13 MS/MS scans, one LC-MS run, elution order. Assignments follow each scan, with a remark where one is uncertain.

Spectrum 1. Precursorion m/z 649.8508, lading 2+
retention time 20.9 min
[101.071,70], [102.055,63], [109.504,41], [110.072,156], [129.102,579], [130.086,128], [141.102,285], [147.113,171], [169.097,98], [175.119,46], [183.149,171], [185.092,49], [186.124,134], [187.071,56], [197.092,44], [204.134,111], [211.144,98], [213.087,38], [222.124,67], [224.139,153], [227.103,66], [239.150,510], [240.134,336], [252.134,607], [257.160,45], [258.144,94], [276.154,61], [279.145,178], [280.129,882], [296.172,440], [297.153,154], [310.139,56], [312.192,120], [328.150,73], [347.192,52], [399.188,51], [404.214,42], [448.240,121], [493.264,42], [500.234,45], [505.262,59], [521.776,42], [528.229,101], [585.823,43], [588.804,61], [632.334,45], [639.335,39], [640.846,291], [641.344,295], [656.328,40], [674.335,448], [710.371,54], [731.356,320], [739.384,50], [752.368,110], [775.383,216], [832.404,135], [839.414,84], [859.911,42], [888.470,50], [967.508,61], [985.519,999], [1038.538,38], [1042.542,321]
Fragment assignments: {"a1": 101.071, "imm(E)": 102.055, "y1-18": 129.102, "y1-17": 130.086, "y1": 147.113, "y2-18": 258.144, "y2": 276.154, "b2-18": 296.172, "b2-17": 297.153, "internal-TPE-18": 310.139, "internal-PIT": 312.192, "internal-TPE": 328.150, "y3": 347.192, "internal-PETA": 399.188, "y4": 448.240, "y9^2+": 493.264, "internal-PETAE": 528.229, "y10^2+": 585.823, "internal-PITPET": 639.335, "p-18^2+": 640.846, "p-17^2+": 641.344, "y6-18": 656.328, "y6": 674.335, "y7": 775.383, "y8": 888.470, "y9-18": 967.508, "y9": 985.519}
Match: QK[Carbamidomethyl]PITPETAEK, probability 0.50 or [Carbamidomethyl]-QKPITPETAEK, probability 0.20 or anything else, probability 0.30
The fragments leave the site open.

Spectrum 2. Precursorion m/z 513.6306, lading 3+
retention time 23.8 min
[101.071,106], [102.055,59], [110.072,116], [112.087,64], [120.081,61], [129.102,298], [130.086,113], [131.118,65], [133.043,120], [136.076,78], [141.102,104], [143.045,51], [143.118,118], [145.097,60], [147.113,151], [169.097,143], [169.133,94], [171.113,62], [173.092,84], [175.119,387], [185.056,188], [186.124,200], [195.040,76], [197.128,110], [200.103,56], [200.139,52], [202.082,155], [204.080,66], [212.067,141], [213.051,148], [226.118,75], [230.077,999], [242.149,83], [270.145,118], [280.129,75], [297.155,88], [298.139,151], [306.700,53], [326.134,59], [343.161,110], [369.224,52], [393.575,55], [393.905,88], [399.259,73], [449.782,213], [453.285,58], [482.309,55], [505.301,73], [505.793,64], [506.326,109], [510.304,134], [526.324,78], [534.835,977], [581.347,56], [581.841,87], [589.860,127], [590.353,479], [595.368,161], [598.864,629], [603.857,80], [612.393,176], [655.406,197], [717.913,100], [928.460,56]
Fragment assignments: {"imm(Q)": 101.071, "imm(R-17)": 112.087, "internal-PA-28": 141.102, "internal-GI-28": 143.118, "internal-PA": 169.097, "internal-GI": 171.113, "y1": 175.119, "a2": 202.082, "b2-18": 212.067, "b2-17": 213.051, "b2": 230.077, "internal-IQ": 242.149, "y5^2+": 306.700, "b3-17": 326.134, "b3": 343.161, "y6^2+": 399.259, "y7^2+": 449.782, "y8^2+": 506.326, "y9-17^2+": 526.324, "y9^2+": 534.835, "y10-18^2+": 589.860, "y10-17^2+": 590.353, "y5-17": 595.368, "y10^2+": 598.864, "y5": 612.393, "y11^2+": 655.406}
Match: DNIQGITK[Carbamidomethyl]PAIRR, probability 0.90
Mods: carbamidomethylation on K8 | Precursor mass error: +0.7 ppm | Share of listed intensity explained: 63%

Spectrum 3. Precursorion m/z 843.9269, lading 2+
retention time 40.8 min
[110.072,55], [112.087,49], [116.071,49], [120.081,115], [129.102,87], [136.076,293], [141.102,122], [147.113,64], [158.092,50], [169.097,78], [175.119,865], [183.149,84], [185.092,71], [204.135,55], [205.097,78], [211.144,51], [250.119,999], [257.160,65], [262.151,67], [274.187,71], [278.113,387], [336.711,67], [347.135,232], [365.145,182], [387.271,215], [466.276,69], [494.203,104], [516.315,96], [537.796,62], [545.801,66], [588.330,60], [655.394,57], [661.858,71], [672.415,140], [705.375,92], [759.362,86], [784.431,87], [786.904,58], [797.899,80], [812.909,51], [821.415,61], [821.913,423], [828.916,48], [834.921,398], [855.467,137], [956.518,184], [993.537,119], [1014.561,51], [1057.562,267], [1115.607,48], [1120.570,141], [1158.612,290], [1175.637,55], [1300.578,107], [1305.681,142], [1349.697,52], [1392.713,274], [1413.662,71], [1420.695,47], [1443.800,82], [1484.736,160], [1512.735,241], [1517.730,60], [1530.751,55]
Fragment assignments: {"imm(R-17)": 112.087, "imm(F)": 120.081, "imm(Y)": 136.076, "y1-17": 158.092, "y1": 175.119, "a2": 250.119, "y2-17": 257.160, "y2": 274.187, "b2": 278.113, "b3-18": 347.135, "b3": 365.145, "y3": 387.271, "b4-18": 494.203, "y4": 516.315, "y9^2+": 537.796, "y5-17": 655.394, "y11^2+": 661.858, "y5": 672.415, "y12^2+": 705.375, "y6-17": 784.431, "y13^2+": 786.904, "p-18^2+": 834.921, "y7-17": 855.467, "y8-17": 956.518, "y9-17": 1057.562, "y10-17": 1158.612, "y10": 1175.637, "b11": 1300.578, "y11-17": 1305.681, "y12-17": 1392.713, "b12": 1413.662, "a13": 1484.736, "b13": 1512.735}
Match: [Carbamidomethyl]-GYSFTTTAEREIVR, probability 0.85 or anything else, probability 0.15
Mods: carbamidomethylation on the N-terminus | Precursor mass error: +1.2 ppm | Share of listed intensity explained: 72%

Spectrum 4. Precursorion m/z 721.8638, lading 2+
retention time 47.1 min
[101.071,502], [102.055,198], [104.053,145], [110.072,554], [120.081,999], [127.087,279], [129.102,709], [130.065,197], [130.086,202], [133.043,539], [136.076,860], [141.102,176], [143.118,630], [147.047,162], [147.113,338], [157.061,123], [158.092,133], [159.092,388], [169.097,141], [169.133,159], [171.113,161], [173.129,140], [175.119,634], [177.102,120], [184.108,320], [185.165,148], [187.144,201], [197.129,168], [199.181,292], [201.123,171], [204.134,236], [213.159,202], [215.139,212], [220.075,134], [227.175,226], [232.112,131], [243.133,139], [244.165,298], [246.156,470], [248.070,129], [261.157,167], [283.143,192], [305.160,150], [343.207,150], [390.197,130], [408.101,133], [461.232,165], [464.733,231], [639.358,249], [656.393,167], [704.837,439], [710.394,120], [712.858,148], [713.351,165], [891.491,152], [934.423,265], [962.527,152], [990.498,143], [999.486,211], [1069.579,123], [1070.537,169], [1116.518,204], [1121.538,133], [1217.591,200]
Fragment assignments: no assignments
Match: unassigned

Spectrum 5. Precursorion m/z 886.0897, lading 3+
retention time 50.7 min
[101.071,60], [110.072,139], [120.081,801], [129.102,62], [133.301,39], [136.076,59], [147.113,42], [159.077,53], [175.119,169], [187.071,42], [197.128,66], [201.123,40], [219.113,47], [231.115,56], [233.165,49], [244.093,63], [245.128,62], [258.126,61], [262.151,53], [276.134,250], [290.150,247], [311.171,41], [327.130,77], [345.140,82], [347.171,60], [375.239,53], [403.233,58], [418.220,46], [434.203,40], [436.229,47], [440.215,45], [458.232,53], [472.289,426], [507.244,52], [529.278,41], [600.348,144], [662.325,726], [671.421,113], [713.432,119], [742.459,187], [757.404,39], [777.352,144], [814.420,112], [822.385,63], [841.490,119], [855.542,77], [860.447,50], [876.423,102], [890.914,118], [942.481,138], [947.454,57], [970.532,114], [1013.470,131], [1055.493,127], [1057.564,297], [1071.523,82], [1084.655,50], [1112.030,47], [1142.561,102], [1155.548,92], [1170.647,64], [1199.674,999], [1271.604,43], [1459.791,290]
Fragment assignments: {"a2": 101.071, "imm(H)": 110.072, "imm(F)": 120.081, "y1": 175.119, "b3-18": 258.126, "b3": 276.134, "internal-AFA": 290.150, "b4": 347.171, "y3-18": 418.220, "b5": 434.203, "y3": 436.229, "y8^2+": 507.244, "b6-18": 529.278, "y5": 662.325, "y6": 777.352, "b14^2+": 822.385, "y7": 876.423, "b15^2+": 890.914, "y14^2+": 947.454, "y8": 1013.470, "y16^2+": 1055.493, "y17^2+": 1112.030, "y18^2+": 1155.548}
Match: GAFASLSELHC[Carbamidomethyl]DK[Glutaryl]LHVDPENFR, probability 0.85 or anything else, probability 0.15
Mods: carbamidomethylation on C11 and glutarylation on K13 | Precursor mass error: +3.2 ppm | Share of listed intensity explained: 43%

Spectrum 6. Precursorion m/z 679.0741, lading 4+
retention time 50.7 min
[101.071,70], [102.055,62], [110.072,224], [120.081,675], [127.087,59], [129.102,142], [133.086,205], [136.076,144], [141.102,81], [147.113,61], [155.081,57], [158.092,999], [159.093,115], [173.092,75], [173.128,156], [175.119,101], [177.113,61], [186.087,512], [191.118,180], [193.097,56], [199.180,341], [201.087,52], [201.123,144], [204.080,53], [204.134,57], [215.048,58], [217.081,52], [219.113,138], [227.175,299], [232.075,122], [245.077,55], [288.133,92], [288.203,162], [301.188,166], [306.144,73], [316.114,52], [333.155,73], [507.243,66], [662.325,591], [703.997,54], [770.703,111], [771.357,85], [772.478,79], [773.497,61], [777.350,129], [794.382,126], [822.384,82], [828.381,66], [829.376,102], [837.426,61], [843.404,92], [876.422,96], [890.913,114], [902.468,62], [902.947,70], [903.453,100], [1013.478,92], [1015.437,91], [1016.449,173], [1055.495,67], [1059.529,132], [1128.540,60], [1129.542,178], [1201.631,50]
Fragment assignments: {"imm(E)": 102.055, "imm(H)": 110.072, "imm(F)": 120.081, "y1-17": 158.092, "y1": 175.119, "b3-18": 288.133, "b3": 306.144, "internal-FAN": 333.155, "y8^2+": 507.243, "y5": 662.325, "y16^3+": 703.997, "y6": 777.350, "y12^2+": 822.384, "y7": 876.422, "y13^2+": 890.913, "y8": 1013.478, "y16^2+": 1055.495}
Match: GTFANLSELHC[Carbamidomethyl]DK[Glutaryl]LHVDPENFR, probability 0.35 or anything else, probability 0.65

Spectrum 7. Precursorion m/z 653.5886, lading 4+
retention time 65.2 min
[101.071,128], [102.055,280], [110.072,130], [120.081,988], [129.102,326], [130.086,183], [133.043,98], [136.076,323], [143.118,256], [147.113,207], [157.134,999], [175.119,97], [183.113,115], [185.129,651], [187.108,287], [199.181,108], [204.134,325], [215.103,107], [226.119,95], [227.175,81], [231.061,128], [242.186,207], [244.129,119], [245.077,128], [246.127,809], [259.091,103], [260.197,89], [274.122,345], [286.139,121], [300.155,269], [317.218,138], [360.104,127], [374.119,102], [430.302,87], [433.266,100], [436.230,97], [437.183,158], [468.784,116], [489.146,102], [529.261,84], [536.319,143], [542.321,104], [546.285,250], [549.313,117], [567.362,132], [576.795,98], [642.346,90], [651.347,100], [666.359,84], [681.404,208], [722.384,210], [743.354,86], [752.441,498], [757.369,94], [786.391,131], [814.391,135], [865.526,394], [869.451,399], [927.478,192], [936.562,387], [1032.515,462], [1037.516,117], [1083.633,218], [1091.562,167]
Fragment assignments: {"imm(E)": 102.055, "imm(H)": 110.072, "imm(F)": 120.081, "y1-18": 129.102, "y1-17": 130.086, "y1": 147.113, "a2": 157.134, "b2": 185.129, "internal-DV-28": 187.108, "internal-LL-28": 199.181, "internal-DV": 215.103, "internal-LL": 227.175, "internal-DD": 231.061, "y2-18": 242.186, "internal-DK": 244.129, "internal-DE": 245.077, "internal-EE": 259.091, "y2": 260.197, "internal-ADV": 286.139, "b3": 300.155, "internal-DDE": 360.104, "internal-DEE": 374.119, "y7^2+": 433.266, "y8^2+": 468.784, "internal-DDEE": 489.146, "y9^2+": 542.321, "y4": 567.362, "b6": 642.346, "y5": 681.404, "y6": 752.441, "b7": 757.369, "y13^2+": 786.391, "b8": 814.391, "y7": 865.526, "b9": 927.478, "y8": 936.562, "y9": 1083.633}
Match: LADVDKDGLLDDEEFALANH[Carbamidomethyl]LIK, probability 0.55 or LADVDKDGLLDDEEFALANHLIK[Carbamidomethyl], probability 0.05 or anything else, probability 0.40
The fragments leave the site open.

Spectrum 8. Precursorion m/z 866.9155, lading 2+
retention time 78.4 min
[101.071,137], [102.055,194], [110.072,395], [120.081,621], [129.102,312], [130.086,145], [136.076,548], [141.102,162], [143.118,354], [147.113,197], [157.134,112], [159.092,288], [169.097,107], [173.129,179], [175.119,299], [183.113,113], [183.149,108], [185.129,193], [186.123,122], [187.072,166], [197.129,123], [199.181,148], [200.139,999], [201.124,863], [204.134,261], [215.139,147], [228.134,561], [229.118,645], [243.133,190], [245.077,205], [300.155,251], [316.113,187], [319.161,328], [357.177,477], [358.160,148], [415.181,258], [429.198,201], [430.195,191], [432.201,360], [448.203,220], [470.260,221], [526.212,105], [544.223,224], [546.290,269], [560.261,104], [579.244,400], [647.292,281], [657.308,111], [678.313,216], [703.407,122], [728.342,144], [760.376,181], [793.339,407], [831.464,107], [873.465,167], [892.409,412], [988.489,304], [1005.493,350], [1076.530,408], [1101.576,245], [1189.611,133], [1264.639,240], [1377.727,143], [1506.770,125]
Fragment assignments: {"imm(E)": 102.055, "y1-18": 129.102, "y1-17": 130.086, "y1": 147.113, "a2": 201.124, "b2": 229.118, "b3": 300.155, "internal-ADE": 316.113, "y2": 319.161, "internal-DEL": 358.160, "b4": 415.181, "internal-LADE": 429.198, "y3-18": 430.195, "y3": 448.203, "b5-18": 526.212, "b5": 544.223, "y4": 579.244, "b6": 657.308, "y5": 678.313, "b7": 728.342, "y6": 793.339, "y7": 892.409, "y8": 1005.493, "y9": 1076.530, "y10": 1189.611}
Match: DLADELALVDVMED[Carbamidomethyl]K, probability 0.35 or anything else, probability 0.65

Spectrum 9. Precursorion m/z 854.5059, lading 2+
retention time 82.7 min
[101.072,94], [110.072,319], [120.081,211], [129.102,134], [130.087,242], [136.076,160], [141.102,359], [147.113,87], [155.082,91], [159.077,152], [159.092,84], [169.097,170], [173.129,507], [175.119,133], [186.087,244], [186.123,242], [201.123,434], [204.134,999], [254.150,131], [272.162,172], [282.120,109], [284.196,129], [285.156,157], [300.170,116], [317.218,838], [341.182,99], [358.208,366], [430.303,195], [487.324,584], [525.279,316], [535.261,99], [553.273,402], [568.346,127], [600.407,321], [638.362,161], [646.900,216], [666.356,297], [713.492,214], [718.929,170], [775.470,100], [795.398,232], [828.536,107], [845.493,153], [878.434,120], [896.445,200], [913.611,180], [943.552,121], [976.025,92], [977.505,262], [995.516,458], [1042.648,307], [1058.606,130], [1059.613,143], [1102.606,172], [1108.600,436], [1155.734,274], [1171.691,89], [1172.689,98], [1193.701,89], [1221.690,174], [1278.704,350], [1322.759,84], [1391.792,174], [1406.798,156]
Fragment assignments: no assignments
Match: unassigned

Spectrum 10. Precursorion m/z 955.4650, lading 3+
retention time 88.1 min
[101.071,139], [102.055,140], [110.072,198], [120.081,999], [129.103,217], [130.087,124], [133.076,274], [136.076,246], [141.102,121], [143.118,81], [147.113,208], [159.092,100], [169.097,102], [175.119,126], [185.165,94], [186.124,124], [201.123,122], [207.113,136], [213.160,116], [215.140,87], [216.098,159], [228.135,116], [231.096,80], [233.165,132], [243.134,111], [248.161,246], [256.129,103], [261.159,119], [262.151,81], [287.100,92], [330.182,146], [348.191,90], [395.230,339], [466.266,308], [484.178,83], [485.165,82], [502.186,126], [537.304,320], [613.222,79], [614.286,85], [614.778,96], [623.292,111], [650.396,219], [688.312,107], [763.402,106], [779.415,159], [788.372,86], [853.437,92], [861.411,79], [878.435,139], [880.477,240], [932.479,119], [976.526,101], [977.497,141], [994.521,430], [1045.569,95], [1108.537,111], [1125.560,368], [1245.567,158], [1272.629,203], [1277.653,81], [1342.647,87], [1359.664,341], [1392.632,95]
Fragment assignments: no assignments
Match: none found

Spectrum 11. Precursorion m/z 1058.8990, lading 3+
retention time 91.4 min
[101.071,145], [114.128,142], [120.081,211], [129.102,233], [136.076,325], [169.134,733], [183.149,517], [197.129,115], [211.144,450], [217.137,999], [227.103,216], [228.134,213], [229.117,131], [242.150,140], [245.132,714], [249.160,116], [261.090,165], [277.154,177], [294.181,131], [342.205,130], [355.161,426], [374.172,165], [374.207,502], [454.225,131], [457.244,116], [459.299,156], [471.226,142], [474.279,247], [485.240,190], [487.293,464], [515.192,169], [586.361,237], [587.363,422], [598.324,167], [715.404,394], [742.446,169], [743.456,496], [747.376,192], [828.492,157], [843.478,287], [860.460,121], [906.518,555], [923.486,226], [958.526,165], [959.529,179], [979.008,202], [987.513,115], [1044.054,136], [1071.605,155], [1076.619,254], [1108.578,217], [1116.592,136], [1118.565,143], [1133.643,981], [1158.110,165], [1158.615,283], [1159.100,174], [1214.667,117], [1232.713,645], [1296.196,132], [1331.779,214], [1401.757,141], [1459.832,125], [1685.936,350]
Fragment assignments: no assignments
Match: no reliable match

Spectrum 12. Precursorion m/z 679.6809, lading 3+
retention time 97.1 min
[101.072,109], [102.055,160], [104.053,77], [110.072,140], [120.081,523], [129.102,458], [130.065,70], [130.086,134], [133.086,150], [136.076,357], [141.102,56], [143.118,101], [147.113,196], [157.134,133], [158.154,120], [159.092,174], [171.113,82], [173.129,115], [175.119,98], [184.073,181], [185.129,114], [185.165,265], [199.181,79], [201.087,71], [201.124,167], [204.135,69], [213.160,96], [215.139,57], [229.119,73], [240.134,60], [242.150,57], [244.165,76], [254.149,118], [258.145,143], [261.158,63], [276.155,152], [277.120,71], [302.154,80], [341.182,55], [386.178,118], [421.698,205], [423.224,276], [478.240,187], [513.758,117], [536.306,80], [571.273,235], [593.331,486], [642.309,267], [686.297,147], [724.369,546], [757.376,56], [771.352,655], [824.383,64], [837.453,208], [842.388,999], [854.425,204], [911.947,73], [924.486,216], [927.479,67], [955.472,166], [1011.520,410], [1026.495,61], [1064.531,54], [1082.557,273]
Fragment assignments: {"imm(E)": 102.055, "imm(M)": 104.053, "imm(F)": 120.081, "a1": 129.102, "y1-17": 130.086, "internal-GL-28": 143.118, "y1": 147.113, "internal-AL-28": 157.134, "internal-GL": 171.113, "internal-SL-28": 173.129, "internal-AL": 185.129, "internal-EA": 201.087, "internal-SL": 201.124, "b2": 254.149, "y2-18": 258.145, "internal-LF": 261.158, "y2": 276.155, "internal-FE": 277.120, "internal-LMG": 302.154, "b3": 341.182, "y3": 423.224, "y4": 536.306, "b5": 571.273, "y5": 593.331, "b6": 642.309, "y6": 724.369, "b7": 771.352, "b8-18": 824.383, "y7": 837.453, "b8": 842.388, "y8": 924.486, "a9": 927.479, "b9": 955.472, "y9": 1011.520, "y10": 1082.557}
Match: [Carbamidomethyl]-VPSTEAEALASSLMGLFEK, probability 0.65 or anything else, probability 0.35

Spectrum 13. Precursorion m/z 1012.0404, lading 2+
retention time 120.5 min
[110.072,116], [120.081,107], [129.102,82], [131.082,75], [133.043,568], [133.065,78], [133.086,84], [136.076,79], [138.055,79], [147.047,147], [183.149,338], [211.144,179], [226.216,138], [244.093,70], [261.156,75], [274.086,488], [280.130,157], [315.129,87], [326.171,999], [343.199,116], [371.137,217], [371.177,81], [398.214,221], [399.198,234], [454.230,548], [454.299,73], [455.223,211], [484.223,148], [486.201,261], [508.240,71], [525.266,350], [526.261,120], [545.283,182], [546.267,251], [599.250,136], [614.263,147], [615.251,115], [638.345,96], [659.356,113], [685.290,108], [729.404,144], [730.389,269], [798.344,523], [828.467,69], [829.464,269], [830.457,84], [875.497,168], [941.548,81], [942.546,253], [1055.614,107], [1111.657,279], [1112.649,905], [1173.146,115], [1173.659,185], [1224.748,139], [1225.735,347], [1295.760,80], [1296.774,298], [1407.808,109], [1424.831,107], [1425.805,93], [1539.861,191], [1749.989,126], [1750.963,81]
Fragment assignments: no assignments
Match: not identified

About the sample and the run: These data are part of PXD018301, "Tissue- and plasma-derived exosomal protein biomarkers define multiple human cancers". The study covers Homo sapiens and Mus musculus. The study profiles the proteome of exosomes and exomeres from cancer cell lines, tissue explants, plasma and other bodily fluids to find pan-exosome markers and cancer-specific exosomal protein biomarkers. Proteolysis was carried out with trypsin. Spectra were acquired by HCD fragmentation.